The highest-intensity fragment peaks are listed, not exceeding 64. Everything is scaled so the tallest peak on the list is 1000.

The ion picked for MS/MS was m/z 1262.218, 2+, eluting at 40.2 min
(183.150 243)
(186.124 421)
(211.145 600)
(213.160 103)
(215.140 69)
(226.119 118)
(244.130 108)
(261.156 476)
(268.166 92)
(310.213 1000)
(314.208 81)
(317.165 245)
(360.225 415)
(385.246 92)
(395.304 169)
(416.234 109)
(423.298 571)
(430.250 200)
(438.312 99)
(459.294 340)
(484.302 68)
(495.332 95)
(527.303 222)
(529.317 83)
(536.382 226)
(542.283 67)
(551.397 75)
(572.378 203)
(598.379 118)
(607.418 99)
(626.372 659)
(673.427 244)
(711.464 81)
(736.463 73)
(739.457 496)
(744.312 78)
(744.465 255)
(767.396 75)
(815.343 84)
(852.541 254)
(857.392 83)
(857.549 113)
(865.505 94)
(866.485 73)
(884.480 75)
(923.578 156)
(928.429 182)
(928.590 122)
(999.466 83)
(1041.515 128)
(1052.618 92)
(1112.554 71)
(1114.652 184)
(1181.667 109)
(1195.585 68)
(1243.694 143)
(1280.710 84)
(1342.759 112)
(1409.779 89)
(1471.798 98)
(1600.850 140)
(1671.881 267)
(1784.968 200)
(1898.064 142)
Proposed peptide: MGKPLVIIAEEVEGEALATLVVNK
Estimated probability: 99%
Modifications: none; Chemical formula: C113H195N27O35S; Monoisotopic mass: 2522.4030 Da; Explained intensity: 81%; Cleavages seen: 18 of 23; From protein: Chaperonin GroEL (groEL, A0A0K2G9S5); Location: 242-265; Protein's organism: Nitrospira moscoviensis; Measured neutral mass: 2522.421 Da; Order not shown by the fragments: M1-K3, P4-L5, G14-E15, N23-K24
Marked peaks: 261.156 [y2], 360.225 [y3], 459.294 [y4], 572.378 [y5], 673.427 [y6], 744.465 [y7], 857.549 [y8], 928.590 [y9], 1114.652 [y11], 1243.694 [y12], 1342.759 [y13], 1471.798 [y14], 1600.850 [y15], 1671.881 [y16], 1784.968 [y17], 1898.064 [y18], 317.165 [b3], 527.303 [b5], 626.372 [b6], 739.457 [b7], 852.541 [b8], 923.578 [b9], 1052.618 [b10], 1181.667 [b11], 1409.779 [b13], 244.130 [y2-NH3], 884.480 [y17-NH3^2+], 598.379 [a6], 711.464 [a7], 183.150 [internal PL-CO], 186.124 [internal GK], 211.145 [internal PL], 213.160 [internal LV], 215.140 [internal TL], 310.213 [internal PLV], 314.208 [internal TLV], 385.246 [internal ATLV], 423.298 [internal PLVI], 438.312 [internal KPLV], 536.382 [internal PLVII], 607.418 [internal PLVIIA]

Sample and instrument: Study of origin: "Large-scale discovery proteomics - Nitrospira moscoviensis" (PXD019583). Biological source: Nitrospira moscoviensis. Sample conditions: strain: M-1; genome: NZ_CP011801.1; material: cells; medium: NOB mineral salts medium with nitrite; setting: membrane bioreactor, steady state; extract: membrane protein fraction (DDM solubilised). The peptides result from digestion with trypsin. These spectra were measured on Q Exactive.